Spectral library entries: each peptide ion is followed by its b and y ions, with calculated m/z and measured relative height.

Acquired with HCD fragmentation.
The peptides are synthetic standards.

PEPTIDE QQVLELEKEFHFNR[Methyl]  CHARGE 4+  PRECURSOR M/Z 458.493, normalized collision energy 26
189.135 = 3 y(1)
225.627 = 2 y(3) 2+
257.124 = 3 b(2)
294.156 = 15 y(4) 2+
303.178 = 9 y(2)
331.175 = 3 y(7) 3+
356.193 = 2 b(3)
367.690 = 23 y(5) 2+
374.189 = 2 y(8) 3+
411.884 = 39 y(9) 3+
432.212 = 5 y(6) 2+
450.246 = 64 y(3)
454.898 = 37 y(10) 3+
469.277 = 2 b(4)
492.593 = 100 y(11) 3+
496.259 = 37 y(7) 2+
525.616 = 52 y(12) 3+
549.295 = 1 b(9) 2+
560.780 = 38 y(8) 2+
587.305 = 10 y(4)
598.320 = 2 b(5)
617.322 = 61 y(9) 2+
681.844 = 56 y(10) 2+
734.373 = 7 y(5)
738.386 = 20 y(11) 2+
787.920 = 1 y(12) 2+
863.416 = 7 y(6)
991.511 = 2 y(7)

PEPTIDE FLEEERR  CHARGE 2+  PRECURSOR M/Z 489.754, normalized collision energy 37
175.119 = 100 y(1)
261.160 = 41 b(2)
295.156 = 33 y(4) 2+
331.220 = 30 y(2)
359.678 = 19 y(5) 2+
390.202 = 10 b(3)
416.220 = 59 y(6) 2+
460.263 = 10 y(3)
519.245 = 5 b(4)
589.305 = 12 y(4)
648.288 = 2 b(5)
718.348 = 27 y(5)
804.389 = 7 b(6)
831.432 = 9 y(6)

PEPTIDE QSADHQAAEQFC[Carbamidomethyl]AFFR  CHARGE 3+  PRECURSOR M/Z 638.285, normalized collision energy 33
175.119 = 26 y(1)
216.098 = 5 b(2)
322.187 = 21 y(2)
334.143 = 4 b(6) 2+
350.665 = 10 y(5) 2+
369.662 = 7 b(7) 2+
405.180 = 4 b(8) 2+
424.200 = 6 y(6) 2+
469.256 = 37 y(3)
469.702 = 9 b(9) 2+
539.221 = 14 b(5)
540.293 = 75 y(4)
667.279 = 5 b(6)
700.324 = 100 y(5)
738.317 = 6 b(7)
809.354 = 8 b(8)
847.392 = 70 y(6)
849.378 = 8 y(14) 2+
892.894 = 4 y(15) 2+
938.396 = 13 b(9)
975.451 = 27 y(7)
1104.493 = 15 y(8)
1175.530 = 11 y(9)
1246.567 = 7 y(10)
1374.626 = 1 y(11)

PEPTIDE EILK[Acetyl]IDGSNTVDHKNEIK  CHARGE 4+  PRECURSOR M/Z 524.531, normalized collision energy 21
147.113 = 2 y(1)
243.134 = 9 b(2)
260.197 = 4 y(2)
263.665 = 2 b(4) 2+
320.207 = 2 b(5) 2+
377.721 = 4 b(6) 2+
384.722 = 8 y(6) 2+
399.879 = 3 y(10) 3+
428.890 = 4 y(11) 3+
442.235 = 4 y(7) 2+
447.897 = 15 y(12) 3+
486.239 = 39 y(13) 3+
491.769 = 14 y(8) 2+
506.769 = 7 b(9) 2+
526.324 = 16 b(4)
542.293 = 17 y(9) 2+
580.636 = 43 y(15) 3+
599.315 = 52 y(10) 2+
618.330 = 58 y(16) 3+
642.831 = 25 y(11) 2+
671.341 = 96 y(12) 2+
728.855 = 100 y(13) 2+
785.397 = 16 y(14) 2+

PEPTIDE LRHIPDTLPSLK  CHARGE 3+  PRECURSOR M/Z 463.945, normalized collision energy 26
147.113 = 14 y(1)
204.129 = 6 b(3) 2+
222.644 = 4 y(4) 2+
260.197 = 6 y(2)
260.671 = 11 b(4) 2+
270.192 = 6 b(2)
309.198 = 2 b(5) 2+
347.229 = 5 y(3)
366.711 = 19 b(6) 2+
407.251 = 74 b(3)
417.235 = 16 b(7) 2+
435.750 = 100 y(8) 2+
444.282 = 54 y(4)
473.777 = 9 b(8) 2+
520.335 = 88 b(4)
557.366 = 7 y(5)
565.819 = 8 b(10) 2+
622.362 = 4 b(11) 2+
638.872 = 2 y(11) 2+
658.413 = 28 y(6)
732.415 = 4 b(6)
773.440 = 27 y(7)
833.463 = 8 b(7)
870.493 = 49 y(8)
946.547 = 9 b(8)